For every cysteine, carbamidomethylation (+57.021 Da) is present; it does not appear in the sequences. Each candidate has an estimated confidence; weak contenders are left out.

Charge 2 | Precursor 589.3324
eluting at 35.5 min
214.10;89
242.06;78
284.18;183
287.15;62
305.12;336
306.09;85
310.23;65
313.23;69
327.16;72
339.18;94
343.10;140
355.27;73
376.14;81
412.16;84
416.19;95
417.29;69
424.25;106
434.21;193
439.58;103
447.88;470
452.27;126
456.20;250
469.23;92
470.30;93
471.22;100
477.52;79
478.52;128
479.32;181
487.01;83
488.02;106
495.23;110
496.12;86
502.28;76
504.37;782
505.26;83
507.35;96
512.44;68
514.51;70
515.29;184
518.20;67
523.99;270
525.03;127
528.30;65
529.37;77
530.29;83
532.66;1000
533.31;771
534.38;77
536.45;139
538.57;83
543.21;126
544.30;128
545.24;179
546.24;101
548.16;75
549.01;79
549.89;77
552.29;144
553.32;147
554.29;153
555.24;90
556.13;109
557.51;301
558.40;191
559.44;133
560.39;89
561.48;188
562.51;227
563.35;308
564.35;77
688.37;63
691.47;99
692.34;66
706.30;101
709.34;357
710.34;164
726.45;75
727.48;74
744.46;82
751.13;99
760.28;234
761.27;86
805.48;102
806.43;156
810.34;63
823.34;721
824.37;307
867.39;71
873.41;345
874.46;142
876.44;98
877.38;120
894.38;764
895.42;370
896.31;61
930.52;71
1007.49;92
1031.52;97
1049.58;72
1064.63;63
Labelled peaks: 305.12 -> y3+, 434.21 -> y4+, 709.34 -> y6+, 823.34 -> y7+, 412.16 -> y7++, 894.38 -> y8+, 447.88 -> y8++, 1007.49 -> y9+, 504.37 -> y9++, 1064.63 -> y10+, 532.66 -> y10++, 284.18 -> b3+, 469.23 -> b5+, 744.46 -> b7+, 873.41 -> b8+, 930.52 -> b9+, 1031.52 -> b10+, 287.15 -> y3-H2O+, 416.19 -> y4-H2O+, 876.44 -> y8-H2O+, 877.38 -> y8-NH3+, 726.45 -> b7-H2O+, 327.16 -> a4+, 710.34 -> y6+ 13C, 824.37 -> y7+ 13C, 874.46 -> b8+ 13C, 895.42 -> y8+ 13C
Putative IDs: {"LGLANKFEGTK": "99%"}
Mods: none
Formula: C53H88N14O16
Error: -0.0 ppm
Backbone bonds with an ion: 9 of 10
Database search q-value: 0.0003
Precursor neutral mass: 1176.650 Da

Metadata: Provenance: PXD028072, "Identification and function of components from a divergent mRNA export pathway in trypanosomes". The origin of the sample is Trypanosoma cruzi Dm28c. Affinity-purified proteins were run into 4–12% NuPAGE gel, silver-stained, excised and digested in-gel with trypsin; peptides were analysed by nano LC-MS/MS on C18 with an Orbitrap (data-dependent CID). Sample conditions: strain: Dm28c; genotype: wild type. Protease for the digest: trypsin. Spectrometer: LTQ Orbitrap XL ETD. Fragment m/z values are accurate only to about 0.5.